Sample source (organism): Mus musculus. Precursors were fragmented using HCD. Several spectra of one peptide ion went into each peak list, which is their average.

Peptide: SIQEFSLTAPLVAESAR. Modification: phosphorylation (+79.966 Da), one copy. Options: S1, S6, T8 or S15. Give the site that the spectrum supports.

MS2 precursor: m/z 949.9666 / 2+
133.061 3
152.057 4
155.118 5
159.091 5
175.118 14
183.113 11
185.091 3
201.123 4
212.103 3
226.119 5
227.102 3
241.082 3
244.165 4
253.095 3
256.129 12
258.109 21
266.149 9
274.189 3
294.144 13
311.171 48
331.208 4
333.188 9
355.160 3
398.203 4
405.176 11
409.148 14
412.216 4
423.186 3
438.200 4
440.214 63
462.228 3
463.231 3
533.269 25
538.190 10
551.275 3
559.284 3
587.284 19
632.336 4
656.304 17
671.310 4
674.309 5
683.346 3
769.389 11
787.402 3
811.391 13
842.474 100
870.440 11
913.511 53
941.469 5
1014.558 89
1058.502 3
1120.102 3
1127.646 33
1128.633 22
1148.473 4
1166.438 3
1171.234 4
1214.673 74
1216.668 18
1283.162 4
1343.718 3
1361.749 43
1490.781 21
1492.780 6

y12 at 1214.673, y13 at 1361.749 and y14 at 1490.781 can be explained by S1 but not by S6. Ion evidence (y10 at 1014.558, y12 at 1214.673 and y13 at 1361.749) fits S1, not T8. The ions y8 at 842.474, y10 at 1014.558 and y12 at 1214.673 fit S1 and not S15. The site is S1, and the peptide is written S[Phospho]IQEFSLTAPLVAESAR.

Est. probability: 0.99
Matched peaks: [(175.118, "y1"), (183.113, "b2-H3PO4"), (201.123, "internal-SL"), (253.095, "a2"), (258.109, "internal-QE"), (311.171, "b3-H3PO4"), (333.188, "y3"), (405.176, "internal-QEF"), (409.148, "b3"), (440.214, "b4-H3PO4"), (462.228, "y4"), (533.269, "y5"), (538.190, "b4"), (587.284, "b5-H3PO4"), (632.336, "y6"), (674.309, "b6-H3PO4"), (787.402, "b7-H3PO4"), (842.474, "y8"), (913.511, "y9"), (1014.558, "y10"), (1127.646, "y11"), (1128.633, "y11 isotope"), (1214.673, "y12"), (1343.718, "y13-H2O"), (1361.749, "y13"), (1490.781, "y14")]